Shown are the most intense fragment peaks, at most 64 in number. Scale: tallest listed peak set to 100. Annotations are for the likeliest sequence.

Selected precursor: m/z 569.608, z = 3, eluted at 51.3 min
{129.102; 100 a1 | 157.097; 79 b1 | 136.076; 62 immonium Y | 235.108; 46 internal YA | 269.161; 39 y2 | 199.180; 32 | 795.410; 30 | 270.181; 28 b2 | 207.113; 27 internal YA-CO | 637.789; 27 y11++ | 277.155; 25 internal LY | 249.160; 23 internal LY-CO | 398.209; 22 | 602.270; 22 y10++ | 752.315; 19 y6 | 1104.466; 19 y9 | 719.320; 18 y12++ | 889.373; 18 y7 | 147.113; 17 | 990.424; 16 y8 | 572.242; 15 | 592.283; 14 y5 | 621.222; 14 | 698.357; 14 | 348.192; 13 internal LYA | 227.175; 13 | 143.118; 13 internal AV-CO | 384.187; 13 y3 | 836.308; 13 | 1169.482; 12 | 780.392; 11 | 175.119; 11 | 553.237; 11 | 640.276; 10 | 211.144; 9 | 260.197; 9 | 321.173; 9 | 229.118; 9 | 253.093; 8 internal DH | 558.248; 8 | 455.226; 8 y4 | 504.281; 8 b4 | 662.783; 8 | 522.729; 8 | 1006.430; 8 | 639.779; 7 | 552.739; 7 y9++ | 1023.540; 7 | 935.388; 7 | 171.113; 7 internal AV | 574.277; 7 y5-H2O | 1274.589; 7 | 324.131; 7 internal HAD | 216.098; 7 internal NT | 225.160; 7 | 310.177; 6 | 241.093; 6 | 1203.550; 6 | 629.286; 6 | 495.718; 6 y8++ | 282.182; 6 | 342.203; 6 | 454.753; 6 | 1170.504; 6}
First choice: [+43.0058]-LLYAVNTHC[+57.0215]HADHI, probability 0.99
Modified residues: carbamylation on the N-terminus and carbamidomethylation on C9; Bond coverage: 12 of 13; From protein: Persulfide dioxygenase ETHE1, mitochondrial (ETHE1, O95571); Species: Homo sapiens; Neutral mass: 1705.802 Da

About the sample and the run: The sample is from Homo sapiens. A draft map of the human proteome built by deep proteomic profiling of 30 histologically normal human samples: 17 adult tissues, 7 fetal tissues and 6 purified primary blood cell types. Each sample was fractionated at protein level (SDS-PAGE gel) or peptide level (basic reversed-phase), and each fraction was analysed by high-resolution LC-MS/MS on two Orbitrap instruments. Recorded for this sample: clinical group: histologically normal; time: adult; material: monocytes; extract: basic reversed-phase peptide fractionation; method: basic reversed-phase fractionation, LTQ Orbitrap Elite; fraction: 23. Spectra were acquired by HCD fragmentation.